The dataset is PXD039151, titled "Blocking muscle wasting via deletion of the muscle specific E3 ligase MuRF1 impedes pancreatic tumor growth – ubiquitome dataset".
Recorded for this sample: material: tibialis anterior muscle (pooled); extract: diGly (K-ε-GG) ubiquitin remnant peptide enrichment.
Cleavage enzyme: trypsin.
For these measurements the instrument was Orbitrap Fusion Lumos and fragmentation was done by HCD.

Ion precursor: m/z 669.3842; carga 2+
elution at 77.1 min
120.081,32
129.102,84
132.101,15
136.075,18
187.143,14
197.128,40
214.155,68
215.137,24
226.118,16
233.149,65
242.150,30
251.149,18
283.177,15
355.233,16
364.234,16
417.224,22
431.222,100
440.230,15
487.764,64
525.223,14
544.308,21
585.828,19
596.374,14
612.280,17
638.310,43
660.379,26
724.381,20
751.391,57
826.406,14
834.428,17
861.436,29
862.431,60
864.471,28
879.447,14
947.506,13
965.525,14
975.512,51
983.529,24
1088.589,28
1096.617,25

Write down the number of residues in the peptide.
Residue count: 12.

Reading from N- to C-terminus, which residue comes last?
L/I, that is, leucine or isoleucine.

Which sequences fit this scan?
GC[Carbamidomethyl]LHGLLLQLTL
Posterior probability: 0.99

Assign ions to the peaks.
* 132.10 = y1
* 215.14 = y2-H2O
* 233.15 = y2
* 355.23 = int LLQ
* 487.76 = b9-H2O^2
* 525.22 = b5
* 544.31 = b10-H2O^2
* 638.31 = b6
* 660.38 = parent-H2O^2
* 751.39 = b7
* 864.47 = b8
* 975.51 = b9-NH3
* 1088.59 = b10-NH3